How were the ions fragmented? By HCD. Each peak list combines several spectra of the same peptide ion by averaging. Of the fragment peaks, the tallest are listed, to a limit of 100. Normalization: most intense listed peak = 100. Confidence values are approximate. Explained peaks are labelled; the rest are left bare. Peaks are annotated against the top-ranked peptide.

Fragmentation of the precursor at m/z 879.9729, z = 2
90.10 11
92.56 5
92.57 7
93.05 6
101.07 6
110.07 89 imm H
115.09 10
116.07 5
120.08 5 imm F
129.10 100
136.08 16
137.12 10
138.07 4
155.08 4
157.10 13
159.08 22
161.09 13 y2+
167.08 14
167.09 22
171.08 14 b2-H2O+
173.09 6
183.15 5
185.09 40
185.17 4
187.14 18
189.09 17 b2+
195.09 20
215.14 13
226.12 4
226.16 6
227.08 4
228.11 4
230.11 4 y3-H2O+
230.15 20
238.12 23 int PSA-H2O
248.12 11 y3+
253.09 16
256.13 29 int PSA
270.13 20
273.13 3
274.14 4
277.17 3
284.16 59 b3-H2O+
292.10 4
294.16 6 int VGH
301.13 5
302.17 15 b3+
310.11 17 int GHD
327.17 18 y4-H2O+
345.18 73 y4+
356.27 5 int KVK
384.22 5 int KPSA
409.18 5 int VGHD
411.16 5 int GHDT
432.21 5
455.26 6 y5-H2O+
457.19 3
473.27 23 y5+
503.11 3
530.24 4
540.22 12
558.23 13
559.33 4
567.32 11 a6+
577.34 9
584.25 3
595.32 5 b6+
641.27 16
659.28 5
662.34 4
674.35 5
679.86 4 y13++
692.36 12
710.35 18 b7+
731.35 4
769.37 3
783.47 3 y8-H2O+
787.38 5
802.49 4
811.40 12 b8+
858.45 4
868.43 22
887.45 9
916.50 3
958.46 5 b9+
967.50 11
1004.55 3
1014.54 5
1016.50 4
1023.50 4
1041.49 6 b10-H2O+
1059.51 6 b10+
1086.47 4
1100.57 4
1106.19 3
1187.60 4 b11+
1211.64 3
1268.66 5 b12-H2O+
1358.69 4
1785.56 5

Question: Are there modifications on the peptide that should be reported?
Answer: No, none to report.

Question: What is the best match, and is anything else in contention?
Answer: {"STLVGHDTFTKVKPSAA": "very strong"}

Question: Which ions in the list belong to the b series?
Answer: b2, b3, b6, b7, b8, b9, b10 and b11.